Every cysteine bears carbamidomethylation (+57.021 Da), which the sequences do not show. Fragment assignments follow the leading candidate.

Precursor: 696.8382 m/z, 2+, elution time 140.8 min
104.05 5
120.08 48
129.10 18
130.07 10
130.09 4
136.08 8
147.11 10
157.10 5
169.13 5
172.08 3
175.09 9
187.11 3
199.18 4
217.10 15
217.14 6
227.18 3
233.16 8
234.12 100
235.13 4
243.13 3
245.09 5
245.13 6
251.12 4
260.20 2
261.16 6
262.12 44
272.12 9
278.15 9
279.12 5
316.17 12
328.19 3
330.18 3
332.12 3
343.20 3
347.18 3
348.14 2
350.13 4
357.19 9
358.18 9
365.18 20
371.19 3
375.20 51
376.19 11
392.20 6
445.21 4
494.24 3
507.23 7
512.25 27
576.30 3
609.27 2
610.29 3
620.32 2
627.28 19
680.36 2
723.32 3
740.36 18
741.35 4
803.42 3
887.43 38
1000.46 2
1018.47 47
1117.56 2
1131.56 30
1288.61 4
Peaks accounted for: 147.11 (y1 +K), 278.15 (y2 +M), 365.18 (y3 +S), 512.25 (y4 +F), 627.28 (y5 +D), 740.36 (y6 +L), 887.43 (y7 +F), 1018.47 (y8 +M), 1131.56 (y9 +L), 262.12 (b2 +NF), 375.20 (b3 +L), 129.10 (y1-H2O), 130.09 (y1-NH3), 347.18 (y3-H2O), 494.24 (y4-H2O), 609.27 (y5-H2O), 1000.46 (y8-H2O), 245.09 (b2-NH3), 357.19 (b3-H2O), 358.18 (b3-NH3), 234.12 (a2), 217.14 (int LM-CO), 233.16 (int FL-CO), 245.13 (int LM), 251.12 (int MF-CO), 261.16 (int FL), 279.12 (int MF), 332.12 (int DFS-H2O), 350.13 (int DFS), 376.19 (int FLD), 392.20 (int FLM), 507.23 (int MFLD), 104.05 (imm M), 120.08 (imm F)
Interpretation: NFLMFLDFSMK (firm, 99%)
Formula: C66H97N13O16S2 | Calculated monoisotopic mass: 1391.6618 Da | Precursor neutral mass: 1391.662 Da | Residues the ladder does not order: N1-F2

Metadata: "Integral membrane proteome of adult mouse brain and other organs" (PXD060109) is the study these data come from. The sample was obtained from Mus musculus. Conditions of this sample: genotype: wild type; material: kidney; extract: integral membrane fraction (carbonate-extracted); time: adult. Protease used: trypsin.